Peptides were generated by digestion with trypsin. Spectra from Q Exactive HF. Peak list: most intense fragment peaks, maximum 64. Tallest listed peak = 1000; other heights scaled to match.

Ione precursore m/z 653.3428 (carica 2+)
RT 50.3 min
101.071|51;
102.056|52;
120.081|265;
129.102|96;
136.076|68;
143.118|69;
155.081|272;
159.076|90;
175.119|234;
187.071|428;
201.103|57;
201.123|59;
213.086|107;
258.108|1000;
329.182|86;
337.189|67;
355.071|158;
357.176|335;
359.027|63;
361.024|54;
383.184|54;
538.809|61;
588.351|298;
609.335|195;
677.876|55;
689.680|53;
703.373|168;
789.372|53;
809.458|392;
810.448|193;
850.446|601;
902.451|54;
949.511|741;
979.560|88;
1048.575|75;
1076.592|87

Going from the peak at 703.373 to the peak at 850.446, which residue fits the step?
The spacing comes out at 147.073. That corresponds to phenylalanine (F), residue mass 147.068.

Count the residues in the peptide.
It has 12 residues.

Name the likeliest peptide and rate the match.
DAAVVFDATLQR (99%)

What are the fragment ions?
  101.07 Imm-Q
  120.08 Imm-F
  159.08 a2+
  175.12 y1+
  187.07 b2+
  258.11 b3+
  329.18 a4+
  357.18 b4+
  588.35 y5+
  703.37 y6+
  789.37 b8+
  850.45 y7+
  949.51 y8+
  1048.58 y9+

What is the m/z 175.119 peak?
Ion: y1+. m/z: 175.119. Corresponds to the last residue (R), charge 1+.

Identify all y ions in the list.
y1, y5, y6, y7, y8 and y9.